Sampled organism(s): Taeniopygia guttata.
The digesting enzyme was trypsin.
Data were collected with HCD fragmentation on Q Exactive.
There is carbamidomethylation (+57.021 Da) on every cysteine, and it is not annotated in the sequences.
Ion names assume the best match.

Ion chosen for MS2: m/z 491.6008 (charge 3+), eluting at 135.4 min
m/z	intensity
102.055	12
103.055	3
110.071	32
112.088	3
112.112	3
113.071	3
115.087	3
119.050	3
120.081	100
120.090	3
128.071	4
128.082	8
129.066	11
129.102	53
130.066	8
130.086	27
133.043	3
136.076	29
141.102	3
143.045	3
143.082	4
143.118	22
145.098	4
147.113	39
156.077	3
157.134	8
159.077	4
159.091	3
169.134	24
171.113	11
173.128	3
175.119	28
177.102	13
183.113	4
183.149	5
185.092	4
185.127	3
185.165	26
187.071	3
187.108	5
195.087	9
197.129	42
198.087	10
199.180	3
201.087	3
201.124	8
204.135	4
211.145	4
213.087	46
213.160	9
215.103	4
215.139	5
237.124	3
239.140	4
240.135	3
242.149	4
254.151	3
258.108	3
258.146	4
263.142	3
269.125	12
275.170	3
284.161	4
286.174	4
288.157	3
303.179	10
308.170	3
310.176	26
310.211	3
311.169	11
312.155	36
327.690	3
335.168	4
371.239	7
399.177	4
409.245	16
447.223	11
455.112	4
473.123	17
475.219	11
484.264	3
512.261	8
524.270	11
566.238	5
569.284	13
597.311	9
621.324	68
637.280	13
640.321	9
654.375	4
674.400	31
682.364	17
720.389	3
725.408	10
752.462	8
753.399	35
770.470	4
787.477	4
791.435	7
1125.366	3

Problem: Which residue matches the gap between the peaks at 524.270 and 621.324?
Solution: The peaks are 97.054 apart, matching proline (P) with residue mass 97.053.

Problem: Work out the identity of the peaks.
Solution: y1+ +K at 147.113, y2+ +Y at 310.176, y3+ +V at 409.245, y4+ +D at 524.270, y5+ +P at 621.324, y5++ at 311.169, y6+ +V at 720.389, y7+ +A at 791.435, b4+ at 399.177, b5+ +I at 512.261, b6+ +G at 569.284, b7+ +I at 682.364, b8+ +A at 753.399, y1-H2O+ at 129.102, y1-NH3+ at 130.086, a2+ at 177.102, a5+ at 484.264, a7+ at 654.375, a8+ at 725.408, int. GIA at 242.149, int. GHI at 308.170, int. VPD at 312.155, int. PDVY at 475.219, immonium H at 110.071, immonium F at 120.081, immonium Y at 136.076

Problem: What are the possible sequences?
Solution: GFGHIGIAVPDVYK [0.99]

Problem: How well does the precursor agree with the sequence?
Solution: Theoretical m/z 491.6014; mass error -1.2 ppm.

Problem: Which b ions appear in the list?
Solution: b4, b5, b6, b7 and b8.